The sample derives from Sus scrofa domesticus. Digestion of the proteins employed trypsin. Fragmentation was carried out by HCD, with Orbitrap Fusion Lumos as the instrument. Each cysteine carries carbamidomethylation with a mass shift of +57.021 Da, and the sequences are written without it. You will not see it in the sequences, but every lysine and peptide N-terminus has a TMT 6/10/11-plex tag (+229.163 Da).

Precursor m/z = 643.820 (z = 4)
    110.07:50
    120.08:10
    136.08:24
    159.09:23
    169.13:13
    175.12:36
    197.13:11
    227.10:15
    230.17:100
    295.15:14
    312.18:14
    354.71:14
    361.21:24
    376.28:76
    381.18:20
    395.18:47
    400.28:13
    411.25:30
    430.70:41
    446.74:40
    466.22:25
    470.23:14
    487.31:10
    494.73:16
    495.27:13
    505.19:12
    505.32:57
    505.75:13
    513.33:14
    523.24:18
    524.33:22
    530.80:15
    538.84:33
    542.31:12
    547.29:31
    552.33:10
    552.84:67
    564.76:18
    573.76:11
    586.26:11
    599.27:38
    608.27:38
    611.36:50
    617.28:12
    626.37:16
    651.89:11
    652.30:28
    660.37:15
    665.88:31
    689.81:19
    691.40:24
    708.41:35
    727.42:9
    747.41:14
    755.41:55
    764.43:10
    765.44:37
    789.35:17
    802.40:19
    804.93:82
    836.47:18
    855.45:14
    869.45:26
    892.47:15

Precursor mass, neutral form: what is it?
2571.251 Da [(m/z − 1.00728) × 4].

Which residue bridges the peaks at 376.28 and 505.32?
The interval measures 129.04 and matches glutamate (E), residue mass 129.04.

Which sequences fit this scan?
1) CFDHAAGGTSYVVGETWEK, confident

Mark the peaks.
{"230.17": "tag ion", "376.28": "y1", "505.32": "y2", "110.07": "immonium H", "395.18": "b4++", "430.70": "b5++", "608.27": "b10-H2O++", "652.30": "b3", "466.22": "b6++", "691.40": "y3", "136.08": "immonium Y", "159.09": "immonium W", "689.81": "b11-H2O++", "564.76": "b9-H2O++", "523.24": "b8++", "789.35": "b4", "494.73": "b7++", "617.28": "b10++", "573.76": "b9++", "120.08": "immonium F", "487.31": "y2-H2O"}

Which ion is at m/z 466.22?
The peak at m/z 466.22 is assigned to b6++, which represents the first 6 residues (CFDHAA), charge 2+.

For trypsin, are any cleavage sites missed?
The peptide contains none.

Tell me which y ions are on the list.
y1, y2 and y3.